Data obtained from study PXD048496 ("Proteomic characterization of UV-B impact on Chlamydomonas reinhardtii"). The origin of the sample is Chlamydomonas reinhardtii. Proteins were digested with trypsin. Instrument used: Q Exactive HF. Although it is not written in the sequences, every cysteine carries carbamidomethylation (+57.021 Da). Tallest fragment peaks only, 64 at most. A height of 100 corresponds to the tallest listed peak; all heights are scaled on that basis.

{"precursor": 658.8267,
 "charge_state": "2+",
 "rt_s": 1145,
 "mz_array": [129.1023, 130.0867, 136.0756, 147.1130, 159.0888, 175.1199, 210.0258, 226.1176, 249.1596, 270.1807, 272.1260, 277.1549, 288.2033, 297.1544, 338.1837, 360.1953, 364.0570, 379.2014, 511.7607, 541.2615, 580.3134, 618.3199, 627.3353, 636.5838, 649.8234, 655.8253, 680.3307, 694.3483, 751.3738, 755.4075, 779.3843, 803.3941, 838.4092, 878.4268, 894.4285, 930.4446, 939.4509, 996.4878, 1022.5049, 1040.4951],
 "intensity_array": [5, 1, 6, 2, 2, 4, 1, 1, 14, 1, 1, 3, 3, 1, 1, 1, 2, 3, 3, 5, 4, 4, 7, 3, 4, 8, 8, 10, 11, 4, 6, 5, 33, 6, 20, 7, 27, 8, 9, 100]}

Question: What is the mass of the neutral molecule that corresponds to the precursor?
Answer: Multiplying (m/z − 1.00728) by 2 gives a neutral mass of 1315.639 Da.

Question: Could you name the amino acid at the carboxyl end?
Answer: Residue: arginine (R).

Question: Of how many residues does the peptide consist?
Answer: It has 11 residues.

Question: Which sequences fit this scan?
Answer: YITTSGNYEIR [0.99]

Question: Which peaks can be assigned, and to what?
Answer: imm(Y) at 136.0756, y(1) at 175.1199, a(2) at 249.1596, b(2) at 277.1549, y(2) at 288.2033, b(3)-H2O at 360.1953, y(4) at 580.3134, precursor-H2O^2 at 649.8234, y(5) at 694.3483, y(6) at 751.3738, y(7) at 838.4092, y(8) at 939.4509, y(9)-H2O at 1022.5049, y(9) at 1040.4951

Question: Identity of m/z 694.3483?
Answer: m/z 694.3483: y(5), the last 5 residues (NYEIR), charge 1+.

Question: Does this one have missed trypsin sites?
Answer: The peptide contains none.